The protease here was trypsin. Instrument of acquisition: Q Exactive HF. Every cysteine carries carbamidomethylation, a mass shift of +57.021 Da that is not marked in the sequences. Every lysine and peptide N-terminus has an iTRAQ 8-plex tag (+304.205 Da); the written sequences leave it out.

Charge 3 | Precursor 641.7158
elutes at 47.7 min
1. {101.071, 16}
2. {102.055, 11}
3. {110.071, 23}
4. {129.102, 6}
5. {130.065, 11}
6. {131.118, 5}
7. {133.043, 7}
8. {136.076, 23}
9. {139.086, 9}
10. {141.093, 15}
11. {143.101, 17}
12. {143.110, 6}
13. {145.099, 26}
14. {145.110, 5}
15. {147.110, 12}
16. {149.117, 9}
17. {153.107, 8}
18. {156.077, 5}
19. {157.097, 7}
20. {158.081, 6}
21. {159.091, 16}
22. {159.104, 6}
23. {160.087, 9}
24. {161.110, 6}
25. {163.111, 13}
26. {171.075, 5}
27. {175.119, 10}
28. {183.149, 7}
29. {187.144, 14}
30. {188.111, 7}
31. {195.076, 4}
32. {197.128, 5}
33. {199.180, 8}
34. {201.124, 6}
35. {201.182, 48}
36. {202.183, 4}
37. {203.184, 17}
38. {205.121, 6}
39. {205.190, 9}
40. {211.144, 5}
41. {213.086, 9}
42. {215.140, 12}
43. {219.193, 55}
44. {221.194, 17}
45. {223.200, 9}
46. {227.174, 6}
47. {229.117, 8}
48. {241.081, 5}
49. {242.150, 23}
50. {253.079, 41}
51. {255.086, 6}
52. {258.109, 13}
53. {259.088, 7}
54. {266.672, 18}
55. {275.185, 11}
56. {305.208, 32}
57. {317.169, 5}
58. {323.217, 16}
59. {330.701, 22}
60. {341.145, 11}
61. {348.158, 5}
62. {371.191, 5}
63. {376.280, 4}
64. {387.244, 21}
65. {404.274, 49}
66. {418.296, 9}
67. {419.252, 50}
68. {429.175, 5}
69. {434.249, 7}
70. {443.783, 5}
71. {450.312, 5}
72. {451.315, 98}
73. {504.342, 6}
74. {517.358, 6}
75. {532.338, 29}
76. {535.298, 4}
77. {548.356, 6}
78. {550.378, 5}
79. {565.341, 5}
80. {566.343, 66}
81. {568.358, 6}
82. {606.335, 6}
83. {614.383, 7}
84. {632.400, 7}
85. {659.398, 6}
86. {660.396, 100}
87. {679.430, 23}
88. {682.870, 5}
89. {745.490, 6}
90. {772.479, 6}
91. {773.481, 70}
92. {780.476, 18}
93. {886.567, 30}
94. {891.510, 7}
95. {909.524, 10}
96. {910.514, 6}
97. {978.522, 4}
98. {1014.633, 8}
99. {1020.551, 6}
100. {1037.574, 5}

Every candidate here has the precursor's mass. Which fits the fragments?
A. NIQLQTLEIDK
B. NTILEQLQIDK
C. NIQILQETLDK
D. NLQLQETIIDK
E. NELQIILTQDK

C, peptide NIQILQETLDK.

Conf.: high, 99%
Peak annotations: 451.315 y1; 566.343 y2; 679.430 y3; 780.476 y4; 909.524 y5; 1037.574 y6; 419.252 b1; 532.338 b2; 660.396 b3; 773.481 b4; 886.567 b5; 1014.633 b6; 891.510 y5-H2O; 1020.551 y6-NH3; 504.342 a2; 632.400 a3; 745.490 a4; 371.191 int(LQE); 101.071 Imm-Q; 102.055 Imm-E